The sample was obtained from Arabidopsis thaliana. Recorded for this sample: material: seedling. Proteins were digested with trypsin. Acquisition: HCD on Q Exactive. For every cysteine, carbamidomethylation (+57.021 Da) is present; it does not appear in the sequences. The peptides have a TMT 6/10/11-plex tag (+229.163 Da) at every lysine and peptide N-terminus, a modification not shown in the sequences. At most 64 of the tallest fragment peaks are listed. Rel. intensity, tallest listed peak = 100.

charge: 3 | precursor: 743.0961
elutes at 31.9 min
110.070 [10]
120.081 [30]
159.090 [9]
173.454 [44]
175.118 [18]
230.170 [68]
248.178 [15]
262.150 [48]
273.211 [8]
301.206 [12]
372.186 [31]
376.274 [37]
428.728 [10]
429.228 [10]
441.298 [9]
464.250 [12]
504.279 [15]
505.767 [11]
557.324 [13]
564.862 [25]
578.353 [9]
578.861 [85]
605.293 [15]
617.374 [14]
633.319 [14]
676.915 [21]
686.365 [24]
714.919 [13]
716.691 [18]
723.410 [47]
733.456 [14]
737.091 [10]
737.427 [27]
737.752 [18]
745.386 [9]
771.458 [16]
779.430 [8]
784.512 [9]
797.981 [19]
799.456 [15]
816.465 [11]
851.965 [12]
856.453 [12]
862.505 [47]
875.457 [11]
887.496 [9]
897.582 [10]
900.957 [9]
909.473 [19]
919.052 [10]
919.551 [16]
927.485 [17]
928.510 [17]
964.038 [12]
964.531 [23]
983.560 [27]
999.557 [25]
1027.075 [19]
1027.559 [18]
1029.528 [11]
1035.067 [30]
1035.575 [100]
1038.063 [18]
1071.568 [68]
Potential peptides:
1. AAANELKPVLEEIESR [99%]
Molecular formula: C92[13C]8H169N23[15N]2O31
Explained intensity: 50%
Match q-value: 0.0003
Order not fixed by the main ion series: A3-N4, P8-V9
Marked peaks: y1 = 175.12 | tag ion = 230.17 | y2 = 262.15 | a1 = 273.21 | b1 = 301.21 | y7-H2O++ = 429.23 | y4 = 504.28 | b4 = 557.32 | b7++ = 578.86 | y5 = 633.32 | b9++ = 676.92 | b5 = 686.37 | y10++ = 714.92 | b10++ = 733.46 | precursor-H2O+++ = 737.09 | precursor-NH3+++ = 737.43 | y11++ = 771.46 | b11++ = 797.98 | b6 = 799.46 | b12++ = 862.51 | y7 = 875.46 | b13++ = 919.05 | b13++ iso1 = 919.55 | y14++ = 928.51 | y15++ = 964.04 | y15++ iso1 = 964.53 | b14++ = 983.56 | b15++ = 1027.08 | y9 = 1071.57